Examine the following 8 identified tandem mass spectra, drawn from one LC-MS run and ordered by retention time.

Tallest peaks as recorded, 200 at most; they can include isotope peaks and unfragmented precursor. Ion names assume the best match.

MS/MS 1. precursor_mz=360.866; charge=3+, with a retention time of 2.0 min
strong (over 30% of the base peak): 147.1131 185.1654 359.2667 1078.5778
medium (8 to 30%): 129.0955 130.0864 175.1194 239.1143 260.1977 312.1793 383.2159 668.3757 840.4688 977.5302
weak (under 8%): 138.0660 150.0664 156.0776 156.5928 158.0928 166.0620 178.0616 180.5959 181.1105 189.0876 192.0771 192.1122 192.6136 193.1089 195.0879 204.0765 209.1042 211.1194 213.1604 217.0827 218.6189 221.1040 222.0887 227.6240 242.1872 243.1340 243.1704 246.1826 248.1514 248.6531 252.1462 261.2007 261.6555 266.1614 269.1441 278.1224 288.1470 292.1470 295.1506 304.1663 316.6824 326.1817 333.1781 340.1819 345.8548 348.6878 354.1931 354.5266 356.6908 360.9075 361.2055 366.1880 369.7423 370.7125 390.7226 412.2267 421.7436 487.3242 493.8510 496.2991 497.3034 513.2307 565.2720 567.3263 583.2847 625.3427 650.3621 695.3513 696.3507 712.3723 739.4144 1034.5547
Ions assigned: 175.1194 y(1) +R | 312.1793 y(2) +H | 156.5928 y(2)^2 | 383.2159 y(3) +A | 192.1122 y(3)^2 | 496.2991 y(4) +I | 248.6531 y(4)^2 | 158.0928 y(1)-NH3 | 295.1506 y(2)-NH3 | 366.1880 y(3)-NH3 | 192.6136 y(3)^2+i | 497.3034 y(4)+i
Best candidate: GETPISIAHR [90%]
Chemical formula: C46H77N15O15; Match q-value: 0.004; Protein: Ankyrin repeat domain 60 (ANKRD60, A0A0D9RSM2)

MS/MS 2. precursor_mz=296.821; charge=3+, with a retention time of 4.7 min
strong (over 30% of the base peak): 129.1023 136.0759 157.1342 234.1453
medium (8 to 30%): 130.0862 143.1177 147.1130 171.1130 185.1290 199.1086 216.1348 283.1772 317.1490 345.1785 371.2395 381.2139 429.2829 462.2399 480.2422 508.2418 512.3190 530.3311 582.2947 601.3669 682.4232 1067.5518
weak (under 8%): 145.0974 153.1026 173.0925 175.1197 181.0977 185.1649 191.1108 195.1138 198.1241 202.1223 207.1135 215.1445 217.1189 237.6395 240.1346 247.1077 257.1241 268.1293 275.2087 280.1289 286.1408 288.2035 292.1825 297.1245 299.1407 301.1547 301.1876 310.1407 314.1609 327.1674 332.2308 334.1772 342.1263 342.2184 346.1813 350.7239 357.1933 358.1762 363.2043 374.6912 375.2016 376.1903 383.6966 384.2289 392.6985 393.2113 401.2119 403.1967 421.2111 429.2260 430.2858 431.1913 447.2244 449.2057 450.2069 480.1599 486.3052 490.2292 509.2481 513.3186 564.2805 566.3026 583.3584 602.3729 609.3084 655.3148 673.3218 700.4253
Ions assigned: 147.1130 y(1) +K | 234.1453 y(2) +S | 381.2139 y(3) +F | 191.1108 y(3)^2 | 673.3218 y(5) +EY | 401.2119 y(6)^2 +K | 216.1348 b(2) +SK | 345.1785 b(3) +E | 173.0925 b(3)^2 | 508.2418 b(4) +Y | 655.3148 b(5) +F | 129.1023 y(1)-H2O | 130.0862 y(1)-NH3 | 217.1189 y(2)-NH3 | 363.2043 y(3)-H2O | 392.6985 y(6)-NH3^2 | 198.1241 b(2)-H2O | 199.1086 b(2)-NH3 | 327.1674 b(3)-H2O | 490.2292 b(4)-H2O | 403.1967 internal KEY-H2O | 421.2111 internal KEY | 136.0759 imm Y | 346.1813 b(3)+i | 509.2481 b(4)+i
Best candidate: SKEYFSK [99%]
Chemical formula: C41H61N9O13; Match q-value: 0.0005
Apparently also in the isolation window: ALVATPGKK (3+, m/z 295.52): 185.1290 b(2) | 275.2087 y(2) | 332.2308 y(3) | 429.2829 y(4) | 530.3311 y(5) | 601.3669 y(6)

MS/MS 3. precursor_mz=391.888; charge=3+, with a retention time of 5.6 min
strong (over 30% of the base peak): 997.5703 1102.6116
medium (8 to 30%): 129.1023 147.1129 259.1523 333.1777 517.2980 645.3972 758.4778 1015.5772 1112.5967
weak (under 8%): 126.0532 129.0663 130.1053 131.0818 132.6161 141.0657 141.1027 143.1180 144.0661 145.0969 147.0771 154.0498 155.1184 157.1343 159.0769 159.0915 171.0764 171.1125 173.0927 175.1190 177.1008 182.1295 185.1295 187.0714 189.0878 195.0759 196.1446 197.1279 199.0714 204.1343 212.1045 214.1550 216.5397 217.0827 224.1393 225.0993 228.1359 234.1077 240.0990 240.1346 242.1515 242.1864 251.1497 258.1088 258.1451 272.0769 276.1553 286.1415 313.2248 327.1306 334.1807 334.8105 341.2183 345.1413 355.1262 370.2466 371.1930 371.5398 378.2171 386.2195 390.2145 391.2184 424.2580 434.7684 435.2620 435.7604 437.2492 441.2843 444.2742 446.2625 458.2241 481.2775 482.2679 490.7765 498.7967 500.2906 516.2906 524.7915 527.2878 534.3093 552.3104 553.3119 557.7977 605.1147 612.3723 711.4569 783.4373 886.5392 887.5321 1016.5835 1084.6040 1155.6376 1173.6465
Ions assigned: 147.1129 y(1) +K | 276.1553 y(2) +E | 333.1777 y(3) +G | 446.2625 y(4) +L | 517.2980 y(5) +A | 259.1523 y(5)^2 | 645.3972 y(6) +K | 758.4778 y(7) +L | 886.5392 y(8) +Q | 1015.5772 y(9) +E | 1102.6116 y(10) +S | 159.0769 b(2) +AS | 129.1023 y(1)-H2O | 258.1451 y(2)-H2O | 434.7684 y(8)-H2O^2 | 435.2620 y(8)-NH3^2 | 997.5703 y(9)-H2O | 1084.6040 y(10)-H2O | 141.0657 b(2)-H2O | 131.0818 a(2) | 1173.6465 precursor | 143.1180 internal LG-CO | 157.1343 internal AL-CO | 171.1125 internal LG | 185.1295 internal AL | 187.0714 internal GE | 189.0878 internal SE-CO | 199.0714 internal SE-H2O | 214.1550 internal QL-CO | 217.0827 internal SE | 240.0990 internal EQ-H2O | 242.1515 internal QL | 242.1864 internal LK | 258.1088 internal EQ | 313.2248 internal LKA | 327.1306 internal SEQ-H2O | 345.1413 internal SEQ | 370.2466 internal QLK | 371.1930 internal EQL | 441.2843 internal QLKA | 458.2241 internal SEQL | 130.1053 y(1)-H2O+i | 334.1807 y(3)+i | 435.7604 y(8)-NH3^2+i | 1016.5835 y(9)+i
Best candidate: ASEQLKALGEK [99%]
Chemical formula: C50H88N14O18; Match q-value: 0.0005; Protein: Apolipoprotein A-I (APOA1, P15497)

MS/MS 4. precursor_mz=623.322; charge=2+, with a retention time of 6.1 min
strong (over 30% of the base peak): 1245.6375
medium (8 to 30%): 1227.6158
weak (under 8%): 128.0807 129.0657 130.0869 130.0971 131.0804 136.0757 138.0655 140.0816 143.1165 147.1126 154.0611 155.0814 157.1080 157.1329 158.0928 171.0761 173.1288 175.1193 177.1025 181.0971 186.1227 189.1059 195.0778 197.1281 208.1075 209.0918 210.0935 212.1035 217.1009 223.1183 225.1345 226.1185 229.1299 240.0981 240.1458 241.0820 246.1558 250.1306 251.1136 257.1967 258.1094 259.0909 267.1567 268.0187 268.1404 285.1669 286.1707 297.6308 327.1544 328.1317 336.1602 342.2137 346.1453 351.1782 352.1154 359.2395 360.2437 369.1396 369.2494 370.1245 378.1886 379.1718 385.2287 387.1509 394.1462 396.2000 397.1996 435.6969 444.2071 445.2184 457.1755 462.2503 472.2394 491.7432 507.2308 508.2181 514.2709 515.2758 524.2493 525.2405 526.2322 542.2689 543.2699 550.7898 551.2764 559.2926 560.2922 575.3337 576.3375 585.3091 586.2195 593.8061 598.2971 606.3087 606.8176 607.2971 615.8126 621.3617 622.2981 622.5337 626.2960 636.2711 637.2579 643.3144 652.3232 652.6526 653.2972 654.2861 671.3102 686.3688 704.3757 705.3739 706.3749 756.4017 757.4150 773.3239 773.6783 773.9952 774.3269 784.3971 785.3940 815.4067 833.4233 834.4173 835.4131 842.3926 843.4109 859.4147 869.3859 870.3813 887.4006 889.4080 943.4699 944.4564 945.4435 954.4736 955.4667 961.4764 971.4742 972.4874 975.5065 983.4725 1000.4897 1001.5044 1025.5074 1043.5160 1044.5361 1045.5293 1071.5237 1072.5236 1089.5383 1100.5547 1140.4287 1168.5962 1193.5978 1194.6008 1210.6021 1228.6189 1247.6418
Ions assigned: 175.1193 y(1) +R | 246.1558 y(2) +A | 359.2395 y(3) +L | 462.2503 y(4) +C | 575.3337 y(5) +L | 704.3757 y(6) +E | 833.4233 y(7) +E | 961.4764 y(8) +Q | 559.2926 y(9)^2 +R | 285.1669 b(2) +QR | 542.2689 b(4) +QE | 671.3102 b(5) +E | 336.1602 b(5)^2 | 784.3971 b(6) +L | 887.4006 b(7) +C | 444.2071 b(7)^2 | 1000.4897 b(8) +L | 1071.5237 b(9) +A | 157.1080 y(1)-H2O | 158.0928 y(1)-NH3 | 229.1299 y(2)-NH3 | 342.2137 y(3)-NH3 | 445.2184 y(4)-NH3 | 686.3688 y(6)-H2O | 815.4067 y(7)-H2O | 943.4699 y(8)-H2O | 944.4564 y(8)-NH3 | 472.2394 y(8)-H2O^2 | 1100.5547 y(9)-NH3 | 267.1567 b(2)-H2O | 268.1404 b(2)-NH3 | 396.2000 b(3)-NH3 | 525.2405 b(4)-NH3 | 653.2972 b(5)-H2O | 654.2861 b(5)-NH3 | 327.1544 b(5)-H2O^2 | 869.3859 b(7)-H2O | 870.3813 b(7)-NH3 | 435.6969 b(7)-NH3^2 | 491.7432 b(8)-H2O^2 | 385.2287 a(3) | 514.2709 a(4) | 643.3144 a(5) | 756.4017 a(6) | 972.4874 a(8) | 1245.6375 precursor | 286.1707 b(2)+i | 360.2437 y(3)+i | 397.1996 b(3)-NH3+i | 515.2758 a(4)+i | 543.2699 b(4)+i | 576.3375 y(5)+i | 705.3739 y(6)+i | 785.3940 b(6)+i | 1072.5236 b(9)+i
Best candidate: QRQEELCLAR [90%]
Chemical formula: C50H88N18O17S; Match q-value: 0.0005; Protein: Retinol-binding protein (RBP4, A0A0D9R1T7)

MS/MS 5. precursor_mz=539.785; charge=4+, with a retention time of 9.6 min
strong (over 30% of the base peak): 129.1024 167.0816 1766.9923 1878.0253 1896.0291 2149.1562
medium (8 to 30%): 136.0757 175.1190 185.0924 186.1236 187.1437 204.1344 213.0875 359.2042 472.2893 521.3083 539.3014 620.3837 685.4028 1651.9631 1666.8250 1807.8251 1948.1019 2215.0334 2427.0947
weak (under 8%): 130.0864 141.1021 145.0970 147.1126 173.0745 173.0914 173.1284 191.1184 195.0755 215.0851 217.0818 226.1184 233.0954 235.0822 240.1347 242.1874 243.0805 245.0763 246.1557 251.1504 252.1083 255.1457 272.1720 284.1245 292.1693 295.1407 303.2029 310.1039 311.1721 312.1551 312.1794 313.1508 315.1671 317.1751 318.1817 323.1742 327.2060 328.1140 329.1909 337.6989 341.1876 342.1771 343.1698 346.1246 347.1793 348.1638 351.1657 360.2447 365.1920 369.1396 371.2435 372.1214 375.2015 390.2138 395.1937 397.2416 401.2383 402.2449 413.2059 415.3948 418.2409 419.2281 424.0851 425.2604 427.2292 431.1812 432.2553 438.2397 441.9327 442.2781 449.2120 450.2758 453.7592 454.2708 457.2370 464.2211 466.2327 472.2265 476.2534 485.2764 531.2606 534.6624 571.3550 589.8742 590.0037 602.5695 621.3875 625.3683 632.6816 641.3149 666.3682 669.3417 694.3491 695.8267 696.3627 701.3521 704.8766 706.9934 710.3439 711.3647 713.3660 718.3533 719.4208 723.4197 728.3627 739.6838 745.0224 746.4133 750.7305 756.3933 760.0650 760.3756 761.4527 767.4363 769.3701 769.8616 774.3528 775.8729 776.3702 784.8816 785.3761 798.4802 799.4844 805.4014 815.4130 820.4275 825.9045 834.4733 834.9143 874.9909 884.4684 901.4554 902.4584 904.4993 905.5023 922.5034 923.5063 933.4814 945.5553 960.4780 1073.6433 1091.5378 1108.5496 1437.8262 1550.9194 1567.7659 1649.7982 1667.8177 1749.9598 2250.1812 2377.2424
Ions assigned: 175.1190 y(1) +R | 272.1720 y(2) +P | 359.2042 y(3) +S | 472.2893 y(4) +L | 571.3550 y(5) +V | 685.4028 y(6) +N | 798.4802 y(7) +L | 945.5553 y(8) +F | 1073.6433 y(9) +K | 441.9327 y(11)^3 +HL | 1437.8262 y(12) +N | 719.4208 y(12)^2 | 1550.9194 y(13) +L | 1651.9631 y(14) +T | 1766.9923 y(15) +D | 1896.0291 y(16) +E | 632.6816 y(16)^3 | 255.1457 y(2)-NH3 | 341.1876 y(3)-H2O | 342.1771 y(3)-NH3 | 454.2708 y(4)-H2O | 1749.9598 y(15)-NH3 | 874.9909 y(15)-H2O^2 | 1878.0253 y(16)-H2O | 243.0805 b(2)-H2O | 372.1214 b(3)-H2O | 1567.7659 b(13)-H2O | 784.8816 b(13)-NH3^2 | 1666.8250 b(14)-H2O | 233.0954 a(2) | 328.1140 internal EDT-H2O | 346.1246 internal EDT | 365.1920 internal LNH | 375.2015 internal FLN | 397.2416 internal VLSP | 799.4844 y(7)+i | 1667.8177 b(14)-H2O+i
Best candidate: EMEDTLNHLKFLNVLSPR [99%]
Chemical formula: C95H154N26O29S; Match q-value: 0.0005; Protein: Insulin-like growth factor-binding protein 3 (IGFBP3, A0A0D9RTA6)

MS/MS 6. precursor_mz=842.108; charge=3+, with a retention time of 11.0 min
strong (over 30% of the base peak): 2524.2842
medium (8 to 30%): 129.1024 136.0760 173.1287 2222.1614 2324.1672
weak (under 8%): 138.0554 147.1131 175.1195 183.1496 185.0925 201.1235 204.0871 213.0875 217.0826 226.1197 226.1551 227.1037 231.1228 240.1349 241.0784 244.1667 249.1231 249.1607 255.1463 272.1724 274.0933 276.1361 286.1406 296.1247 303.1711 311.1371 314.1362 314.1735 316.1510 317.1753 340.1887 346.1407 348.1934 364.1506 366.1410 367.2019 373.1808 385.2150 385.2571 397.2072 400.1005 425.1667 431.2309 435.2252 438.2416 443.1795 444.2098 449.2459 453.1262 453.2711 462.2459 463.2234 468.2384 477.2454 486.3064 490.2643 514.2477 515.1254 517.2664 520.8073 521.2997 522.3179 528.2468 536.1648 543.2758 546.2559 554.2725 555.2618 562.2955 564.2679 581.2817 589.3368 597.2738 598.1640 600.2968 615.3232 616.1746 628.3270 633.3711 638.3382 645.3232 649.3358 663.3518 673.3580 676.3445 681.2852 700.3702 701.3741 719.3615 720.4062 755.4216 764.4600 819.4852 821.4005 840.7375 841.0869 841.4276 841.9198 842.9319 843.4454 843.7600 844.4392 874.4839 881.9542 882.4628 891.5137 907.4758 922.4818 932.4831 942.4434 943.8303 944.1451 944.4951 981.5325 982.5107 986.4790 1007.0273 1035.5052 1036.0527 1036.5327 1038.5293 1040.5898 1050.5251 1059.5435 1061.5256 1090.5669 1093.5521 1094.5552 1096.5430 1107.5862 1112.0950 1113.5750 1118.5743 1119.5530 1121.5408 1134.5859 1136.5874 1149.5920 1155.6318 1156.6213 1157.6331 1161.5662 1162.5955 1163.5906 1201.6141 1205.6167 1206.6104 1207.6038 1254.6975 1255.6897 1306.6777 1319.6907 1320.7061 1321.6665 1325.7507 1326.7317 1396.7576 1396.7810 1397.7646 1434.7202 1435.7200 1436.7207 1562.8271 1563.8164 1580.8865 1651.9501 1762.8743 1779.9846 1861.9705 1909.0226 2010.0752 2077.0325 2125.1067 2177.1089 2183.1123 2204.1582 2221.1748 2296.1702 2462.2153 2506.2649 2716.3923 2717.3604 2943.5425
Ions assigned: 175.1195 y(1) +R | 272.1724 y(2) +P | 385.2571 y(3) +L | 486.3064 y(4) +T | 633.3711 y(5) +F | 720.4062 y(6) +S | 922.4818 y(8) +CV | 1059.5435 y(9) +H | 1206.6104 y(10) +F | 1319.6907 y(11) +L | 1434.7202 y(12) +D | 1562.8271 y(13) +K | 881.9542 y(15)^2 +AE | 1861.9705 y(16) +V | 1038.5293 y(18)^2 +DV | 2177.1089 y(19) +T | 2324.1672 y(20) +F | 1162.5955 y(20)^2 | 201.1235 b(2) +SL | 348.1934 b(3) +F | 449.2459 b(4) +T | 564.2679 b(5) +D | 1205.6167 b(11) | 255.1463 y(2)-NH3 | 431.2309 b(4)-H2O | 546.2559 b(5)-H2O | 645.3232 b(6)-H2O | 1061.5256 b(19)-H2O^2 | 173.1287 a(2) | 2524.2842 precursor | 314.1735 internal DVV | 316.1510 internal TDV | 346.1407 internal FTD-H2O | 364.1506 internal FTD | 435.2252 internal VSFT | 444.2098 internal AEKD | 463.2234 internal FTDV | 882.4628 y(15)^2+i | 1207.6038 y(10)+i | 1435.7200 y(12)+i
Best candidate: SLFTDVVAEKDLFHCVSFTLPR [90%]
Chemical formula: C116H178N28O33S; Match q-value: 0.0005; Protein: Alpha-2-macroglobulin (A2M, Q7SIH1)

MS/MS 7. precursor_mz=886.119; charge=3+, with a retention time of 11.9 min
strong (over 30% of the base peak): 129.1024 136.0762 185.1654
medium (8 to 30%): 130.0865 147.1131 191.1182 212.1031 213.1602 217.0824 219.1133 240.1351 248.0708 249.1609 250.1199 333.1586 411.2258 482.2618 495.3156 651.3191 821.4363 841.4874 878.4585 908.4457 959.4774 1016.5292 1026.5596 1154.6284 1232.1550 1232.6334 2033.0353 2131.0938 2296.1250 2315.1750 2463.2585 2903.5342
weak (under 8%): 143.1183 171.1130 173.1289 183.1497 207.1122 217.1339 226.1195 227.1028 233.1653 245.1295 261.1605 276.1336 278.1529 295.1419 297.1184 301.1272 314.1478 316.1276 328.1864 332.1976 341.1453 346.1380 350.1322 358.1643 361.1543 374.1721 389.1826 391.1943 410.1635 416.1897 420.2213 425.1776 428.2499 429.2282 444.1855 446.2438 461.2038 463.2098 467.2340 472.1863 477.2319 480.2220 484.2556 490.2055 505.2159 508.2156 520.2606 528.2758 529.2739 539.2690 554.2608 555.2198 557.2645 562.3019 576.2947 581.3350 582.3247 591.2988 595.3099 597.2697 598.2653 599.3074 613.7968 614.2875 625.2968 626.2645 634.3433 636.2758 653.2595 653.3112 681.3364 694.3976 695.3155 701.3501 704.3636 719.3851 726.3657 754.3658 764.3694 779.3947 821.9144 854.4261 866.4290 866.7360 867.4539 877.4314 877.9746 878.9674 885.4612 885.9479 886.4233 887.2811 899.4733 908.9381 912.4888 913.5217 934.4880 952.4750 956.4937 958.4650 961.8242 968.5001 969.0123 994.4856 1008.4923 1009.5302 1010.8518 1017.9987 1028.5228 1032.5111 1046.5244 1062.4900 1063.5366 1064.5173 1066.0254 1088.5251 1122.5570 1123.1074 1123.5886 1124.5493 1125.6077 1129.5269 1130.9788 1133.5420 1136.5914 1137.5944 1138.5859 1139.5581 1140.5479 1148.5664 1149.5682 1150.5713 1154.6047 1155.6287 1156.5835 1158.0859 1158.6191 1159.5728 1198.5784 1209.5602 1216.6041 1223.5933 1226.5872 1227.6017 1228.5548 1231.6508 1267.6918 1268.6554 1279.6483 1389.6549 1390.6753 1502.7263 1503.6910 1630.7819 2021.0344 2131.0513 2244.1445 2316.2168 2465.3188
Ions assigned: 147.1131 y(1) +K | 411.2258 y(3) +YT | 482.2618 y(4) +A | 581.3350 y(5) +V | 841.4874 y(7) +FL | 1026.5596 y(9) +NA | 1154.6284 y(10) +Q | 1267.6918 y(11) +L | 2021.0344 y(17) | 248.0708 b(3) +SCG | 361.1543 b(4) +L | 508.2156 b(5) +F | 636.2758 b(6) +Q | 764.3694 b(7) +K | 934.4880 b(9) +LG | 1063.5366 b(10) +E | 1226.5872 b(11) +Y | 613.7968 b(11)^2 | 1389.6549 b(12) +Y | 695.3155 b(12)^2 | 1502.7263 b(13) +L | 1630.7819 b(14) +Q | 908.4457 b(16)^2 +NA | 1123.5886 b(20)^2 | 129.1024 y(1)-H2O | 130.0865 y(1)-NH3 | 1009.5302 y(9)-NH3 | 1136.5914 y(10)-H2O | 2131.0938 y(18)-H2O | 490.2055 b(5)-H2O | 374.1721 b(7)-NH3^2 | 1209.5602 b(11)-NH3 | 333.1586 a(4) | 314.1478 internal QNA | 332.1976 internal AFL | 428.2499 internal KLGE | 446.2438 internal GLFQ | 136.0762 imm Y | 1137.5944 y(10)-H2O+i | 1155.6287 y(10)+i
Best candidate: SCGLFQKLGEYYLQNAFLVAYTK [99%]
Chemical formula: C125H186N28O34S; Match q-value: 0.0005; Protein: Alpha-fetoprotein (AFP, A0A0D9QXN2)

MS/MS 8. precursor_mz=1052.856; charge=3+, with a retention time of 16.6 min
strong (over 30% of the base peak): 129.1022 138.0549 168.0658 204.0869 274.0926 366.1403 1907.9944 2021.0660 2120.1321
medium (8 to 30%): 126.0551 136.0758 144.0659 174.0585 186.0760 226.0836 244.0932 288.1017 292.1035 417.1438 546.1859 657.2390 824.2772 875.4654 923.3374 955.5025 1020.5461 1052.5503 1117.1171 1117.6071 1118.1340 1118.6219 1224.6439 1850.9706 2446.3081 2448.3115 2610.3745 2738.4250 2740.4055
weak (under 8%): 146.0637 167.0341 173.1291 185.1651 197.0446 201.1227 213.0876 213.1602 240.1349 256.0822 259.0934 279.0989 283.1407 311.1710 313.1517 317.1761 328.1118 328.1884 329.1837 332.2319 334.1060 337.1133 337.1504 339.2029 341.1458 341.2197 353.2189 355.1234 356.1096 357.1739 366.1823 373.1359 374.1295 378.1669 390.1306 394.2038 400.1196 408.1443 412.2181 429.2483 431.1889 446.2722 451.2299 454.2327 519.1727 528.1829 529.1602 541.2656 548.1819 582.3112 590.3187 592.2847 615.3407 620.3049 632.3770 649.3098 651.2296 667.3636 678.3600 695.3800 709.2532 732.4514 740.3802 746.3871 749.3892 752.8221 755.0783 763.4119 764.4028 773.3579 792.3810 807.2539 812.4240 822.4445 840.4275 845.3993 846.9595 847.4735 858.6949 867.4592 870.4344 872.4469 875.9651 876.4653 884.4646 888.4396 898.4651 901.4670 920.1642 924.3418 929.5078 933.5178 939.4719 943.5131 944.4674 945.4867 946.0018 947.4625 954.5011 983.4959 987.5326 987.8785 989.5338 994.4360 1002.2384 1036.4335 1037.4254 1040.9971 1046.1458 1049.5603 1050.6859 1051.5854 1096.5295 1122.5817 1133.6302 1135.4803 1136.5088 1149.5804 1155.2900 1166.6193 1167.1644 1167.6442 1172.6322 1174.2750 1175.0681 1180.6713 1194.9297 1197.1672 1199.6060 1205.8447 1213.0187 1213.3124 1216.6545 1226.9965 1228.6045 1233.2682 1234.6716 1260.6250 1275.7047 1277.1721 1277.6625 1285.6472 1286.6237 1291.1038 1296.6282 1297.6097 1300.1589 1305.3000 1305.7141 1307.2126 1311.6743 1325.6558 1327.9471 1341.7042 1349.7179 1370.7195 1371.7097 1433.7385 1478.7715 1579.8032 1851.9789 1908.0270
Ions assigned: 332.2319 y(3) +GKK | 446.2722 y(4) +N | 632.3770 y(6) +SV | 763.4119 y(7) +M | 933.5178 y(9) +GI | 1020.5461 y(10) +S | 1133.6302 y(11) +L | 1349.7179 y(13) +CI | 1478.7715 y(14) +E | 1579.8032 y(15) +T | 846.9595 y(16)^2 +L | 875.4654 y(17)^2 +G | 1850.9706 y(18) +T | 1907.9944 y(19) +G | 954.5011 y(19)^2 | 2021.0660 y(20) +L | 2120.1321 y(21) +V | 1117.1171 y(22)^2 +I | 2610.3745 y(25) +YDV | 1305.7141 y(25)^2 | 174.0585 b(1) +[+42.0106]-M | 129.1022 y(1)-H2O | 429.2483 y(4)-NH3 | 615.3407 y(6)-NH3 | 746.3871 y(7)-NH3 | 945.4867 y(19)-H2O^2 | 400.1196 b(3)-H2O | 529.1602 b(4)-H2O | 807.2539 b(6)-H2O | 146.0637 a(1) | 390.1306 a(3) | 328.1884 internal DVI | 329.1837 internal LGTG | 334.1060 internal TEC | 378.1669 internal YDV | 136.0758 imm Y | 875.9651 y(17)^2+i | 876.4653 y(17)^2+2i | 1851.9789 y(18)+i
Best candidate: [+42.0106]-MDEEYDVIVLGTGLTECILSGIMSVNGKK [99%]
Chemical formula: C136H226N32O47S3; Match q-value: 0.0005; Protein: Rab GDP dissociation inhibitor (GDI1, A0A0D9RYQ9)

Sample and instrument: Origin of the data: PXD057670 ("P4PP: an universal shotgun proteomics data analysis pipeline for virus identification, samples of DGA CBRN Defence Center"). A shotgun proteomics data analysis pipeline and database were developed to identify human-infectious virus species from proteomic data. For evaluation, supernatants of Vero cell cultures infected with three Togaviridae (Rio Negro, Sindbis and Pixuna virus) and a negative sample were analysed. Experimental condition: strain: Vero; material: cell culture supernatant; extract: SP3 bead-based trypsin digest. Proteins were digested with trypsin. The mass spectrometer used for acquisition was Q Exactive.